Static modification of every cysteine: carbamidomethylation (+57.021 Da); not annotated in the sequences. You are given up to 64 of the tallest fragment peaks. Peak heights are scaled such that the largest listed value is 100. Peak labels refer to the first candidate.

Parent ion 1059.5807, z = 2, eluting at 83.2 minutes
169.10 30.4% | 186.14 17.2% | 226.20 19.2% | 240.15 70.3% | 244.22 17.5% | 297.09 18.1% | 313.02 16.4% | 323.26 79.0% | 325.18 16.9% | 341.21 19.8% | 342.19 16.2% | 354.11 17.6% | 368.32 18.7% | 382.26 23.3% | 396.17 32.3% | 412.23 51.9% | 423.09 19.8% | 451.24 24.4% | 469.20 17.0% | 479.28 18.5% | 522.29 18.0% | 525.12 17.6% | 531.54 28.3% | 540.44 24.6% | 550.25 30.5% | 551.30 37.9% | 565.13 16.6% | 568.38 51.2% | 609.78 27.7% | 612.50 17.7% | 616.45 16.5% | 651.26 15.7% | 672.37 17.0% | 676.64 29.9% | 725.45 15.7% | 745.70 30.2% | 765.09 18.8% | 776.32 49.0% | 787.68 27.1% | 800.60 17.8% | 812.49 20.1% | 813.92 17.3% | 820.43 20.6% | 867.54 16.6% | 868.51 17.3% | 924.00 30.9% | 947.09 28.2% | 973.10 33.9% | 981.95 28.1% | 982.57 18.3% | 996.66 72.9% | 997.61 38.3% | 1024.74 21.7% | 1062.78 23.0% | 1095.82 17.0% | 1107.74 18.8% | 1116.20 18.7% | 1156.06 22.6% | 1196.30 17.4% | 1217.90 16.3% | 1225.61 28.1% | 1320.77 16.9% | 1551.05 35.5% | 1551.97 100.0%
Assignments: y6 (616.45) | y10 (996.66) | y11 +V (1095.82) | y16 (1551.05) | y16^2 (776.32) | b4 (325.18) | b5 +A (396.17) | b7 +TA (568.38) | b6-H2O (479.28) | b7-H2O (550.25) | a3 (226.20) | a5 (368.32) | a7 (540.44) | a6 or y5-H2O (469.20) | y10+i (997.61)
Assignment: GVPAATAPTGAEVPIGLEALAGR
Est. probability: 90%
Modified residues: none | Theoretical neutral mass: 2117.1481 Da | Mass error: -0.6 ppm | Share of listed intensity explained: 26% | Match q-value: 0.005 | Protein's organism: Methylorubrum extorquens | Precursor neutral mass: 2117.147 Da | Order taken from the database: G1-A4, T6-A7, P8-E12, P14-L17, E18-R23

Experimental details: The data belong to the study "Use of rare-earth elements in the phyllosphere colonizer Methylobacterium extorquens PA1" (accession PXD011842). Biological source: Methylorubrum extorquens PA1. Recorded for this sample: strain: PA1; material: bacterial cells. enzyme=trypsin. Fragment spectra were generated by HCD and measured on Orbitrap Fusion. Fragment m/z values are accurate only to about 0.5.